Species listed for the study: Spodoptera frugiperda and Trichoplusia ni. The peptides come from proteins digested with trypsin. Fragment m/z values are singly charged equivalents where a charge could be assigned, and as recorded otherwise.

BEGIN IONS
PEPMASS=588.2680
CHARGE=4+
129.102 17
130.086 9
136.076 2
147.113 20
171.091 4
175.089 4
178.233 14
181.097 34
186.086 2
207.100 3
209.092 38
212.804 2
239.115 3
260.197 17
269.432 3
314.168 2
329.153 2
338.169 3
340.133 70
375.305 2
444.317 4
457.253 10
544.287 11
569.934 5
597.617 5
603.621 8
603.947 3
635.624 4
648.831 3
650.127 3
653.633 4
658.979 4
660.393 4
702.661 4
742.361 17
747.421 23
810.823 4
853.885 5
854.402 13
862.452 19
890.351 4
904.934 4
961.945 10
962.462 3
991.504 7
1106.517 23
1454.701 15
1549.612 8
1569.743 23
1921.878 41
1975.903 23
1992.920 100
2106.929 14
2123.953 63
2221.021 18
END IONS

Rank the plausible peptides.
{"EPMANTHDYGKDEDSSEALLK": 0.99}

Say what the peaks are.
y(1)-H2O 129.102; y(1)-NH3 130.086; imm(Y) 136.076; y(1) 147.113; int AN 186.086; b(2)-H2O 209.092; int TH 239.115; y(2) 260.197; b(3)-H2O 340.133; y(4) 444.317; y(6) 660.393; y(7) 747.421; y(8) 862.452; y(9) 991.504; y(10) 1106.517; y(13) 1454.701; y(14) 1569.743; y(17) 1921.878; y(18)-NH3 1975.903; y(18) 1992.920; y(19)-NH3 2106.929; y(19) 2123.953; y(20) 2221.021

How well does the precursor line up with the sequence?
Referenced to the computed m/z of 588.2680, the error is -0.1 ppm.

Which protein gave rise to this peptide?
Spectrin alpha chain isoform X1 (LOC113494614, A0A7E5VKL6, Trichoplusia ni), residues 914 to 934.